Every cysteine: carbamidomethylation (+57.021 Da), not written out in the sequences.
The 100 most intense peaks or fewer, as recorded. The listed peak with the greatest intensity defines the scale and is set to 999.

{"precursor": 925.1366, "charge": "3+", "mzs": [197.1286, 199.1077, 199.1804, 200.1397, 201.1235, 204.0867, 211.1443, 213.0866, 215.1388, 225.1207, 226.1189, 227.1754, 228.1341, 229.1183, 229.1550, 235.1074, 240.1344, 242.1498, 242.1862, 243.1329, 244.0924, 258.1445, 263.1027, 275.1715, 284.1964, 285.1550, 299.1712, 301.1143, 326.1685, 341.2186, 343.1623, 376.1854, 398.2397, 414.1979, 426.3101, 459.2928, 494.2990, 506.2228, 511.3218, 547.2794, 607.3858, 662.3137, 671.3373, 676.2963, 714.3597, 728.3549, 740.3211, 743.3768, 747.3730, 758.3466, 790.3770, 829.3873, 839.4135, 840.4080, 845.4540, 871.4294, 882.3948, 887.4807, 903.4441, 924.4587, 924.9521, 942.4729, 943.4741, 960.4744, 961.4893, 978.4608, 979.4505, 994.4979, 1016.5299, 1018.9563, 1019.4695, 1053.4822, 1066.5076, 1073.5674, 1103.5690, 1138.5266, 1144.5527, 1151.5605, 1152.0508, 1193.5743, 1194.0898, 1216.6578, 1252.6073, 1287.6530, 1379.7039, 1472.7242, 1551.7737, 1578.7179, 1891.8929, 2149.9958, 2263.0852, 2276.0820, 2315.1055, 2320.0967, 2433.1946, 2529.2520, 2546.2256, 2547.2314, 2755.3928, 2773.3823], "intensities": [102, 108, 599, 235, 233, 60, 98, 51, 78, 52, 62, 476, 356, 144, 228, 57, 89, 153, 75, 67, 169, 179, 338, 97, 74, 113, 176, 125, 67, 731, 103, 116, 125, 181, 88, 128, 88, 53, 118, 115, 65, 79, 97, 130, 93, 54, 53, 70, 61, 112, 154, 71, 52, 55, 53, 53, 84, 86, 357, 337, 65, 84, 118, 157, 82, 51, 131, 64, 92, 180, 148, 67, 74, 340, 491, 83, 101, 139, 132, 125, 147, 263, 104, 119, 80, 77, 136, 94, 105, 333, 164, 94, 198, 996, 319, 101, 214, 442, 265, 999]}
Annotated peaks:
199.1804  a2
227.1754  b2
258.1445  y2-NH3
275.1715  y2
284.1964  int(LGL)
285.1550  int(NLG)
341.2186  b3
398.2397  int(LNLG)
459.2928  y4
494.2990  b5-NH3
511.3218  b5
607.3858  b6-NH3
887.4807  y8
1018.9563  y18(2+)
1193.5743  b22(2+)
2149.9958  y19
2263.0852  y20
2315.1055  b21
2320.0967  y21
2433.1946  y22
2547.2314  y23
2773.3823  prec
Putative peptide: LLNLGLITESQAHTLEDEVAEALQK with a calcium ion in place of two protons (+37.947 Da) (unlocalised) (40%)
Precursor neutral mass: 2772.388 Da

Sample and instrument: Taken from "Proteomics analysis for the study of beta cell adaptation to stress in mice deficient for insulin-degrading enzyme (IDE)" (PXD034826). The sample analysed here came from Mus musculus. Sample conditions: strain: NOD; material: pancreatic islets. Proteins were digested with trypsin. Data acquired on timsTOF. The software merged each recognised isotope cluster into one peak at charge 1.